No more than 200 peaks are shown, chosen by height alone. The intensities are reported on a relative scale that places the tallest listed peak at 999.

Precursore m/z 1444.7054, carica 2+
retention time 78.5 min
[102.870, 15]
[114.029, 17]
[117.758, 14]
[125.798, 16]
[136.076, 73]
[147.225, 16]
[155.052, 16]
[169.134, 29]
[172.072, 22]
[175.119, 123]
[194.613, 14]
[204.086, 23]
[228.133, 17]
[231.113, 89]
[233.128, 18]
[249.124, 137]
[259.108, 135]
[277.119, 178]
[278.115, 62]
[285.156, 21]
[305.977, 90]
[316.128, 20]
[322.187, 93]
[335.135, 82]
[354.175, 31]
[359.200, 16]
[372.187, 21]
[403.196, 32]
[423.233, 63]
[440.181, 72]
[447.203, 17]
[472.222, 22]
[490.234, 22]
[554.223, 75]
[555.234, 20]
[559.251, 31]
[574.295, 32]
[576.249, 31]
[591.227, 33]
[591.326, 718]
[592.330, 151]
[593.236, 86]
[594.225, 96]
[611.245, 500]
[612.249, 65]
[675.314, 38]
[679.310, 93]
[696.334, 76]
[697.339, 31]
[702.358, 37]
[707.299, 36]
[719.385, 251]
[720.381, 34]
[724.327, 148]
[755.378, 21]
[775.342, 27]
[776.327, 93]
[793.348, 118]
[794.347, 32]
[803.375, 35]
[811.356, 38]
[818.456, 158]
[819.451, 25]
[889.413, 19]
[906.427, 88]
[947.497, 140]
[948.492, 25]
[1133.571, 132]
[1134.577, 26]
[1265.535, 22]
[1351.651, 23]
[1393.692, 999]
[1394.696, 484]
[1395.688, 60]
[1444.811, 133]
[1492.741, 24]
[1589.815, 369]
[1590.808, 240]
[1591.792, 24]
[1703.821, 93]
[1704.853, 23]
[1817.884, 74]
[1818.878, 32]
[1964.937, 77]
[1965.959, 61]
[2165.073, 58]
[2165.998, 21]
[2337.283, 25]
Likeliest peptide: (+42.01)-AYYNGISLFNNPVPYWEVQPATFR
Certainty: 85%
Chemical formula: C138H190N32O37; Calculated monoisotopic mass: 2887.3970 Da; Precursor mass error: -0.2 ppm; Measured neutral mass: 2887.396 Da; Stretches of unproven order: A1-Y2, P14-Y15, P20-A21
Annotation:
1393.692  y11
591.326  y5
611.245  b5
1394.696  y11 13C
1589.815  y13
719.385  y6
1590.808  y13 13C
277.119  b2
818.456  y7
592.330  y5 13C
724.327  b6
947.497  y8
249.124  a2
259.108  b2-H2O
1133.571  y9
175.119  y1
793.348  b7-H2O
594.225  b5-NH3
1703.821  y14
322.187  y2
906.427  b8-H2O
593.236  b5-H2O
335.135  int YNG
1964.937  y16
696.334  a6
554.223  b4
1817.884  y15
136.076  imm Y
440.181  b3
612.249  b5 13C
423.233  y3
278.115  int YN
1395.688  y11 13C2
2165.073  y18
675.314  int PYWEV
811.356  b7
702.358  y6-NH3
707.299  b6-NH3
803.375  int PYWEVQ
794.347  b7-H2O 13C
1818.878  y15 13C
574.295  y5-NH3
697.339  a6 13C
1134.577  y9 13C
948.492  y8 13C
1492.741  y12
172.072  int NG
372.187  int NGIS
285.156  int NGI
316.128  int WE
447.203  int PYW
228.133  int VQ

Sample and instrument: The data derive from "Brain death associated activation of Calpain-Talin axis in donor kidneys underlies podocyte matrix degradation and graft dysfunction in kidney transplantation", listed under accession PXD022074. Species of origin: Homo sapiens. The sample: run type: fraction series; material: kidney cortex biopsy, pooled; fraction: gel slice 06. Protease for the digest: trypsin. The instrument in this experiment was Q Exactive HF.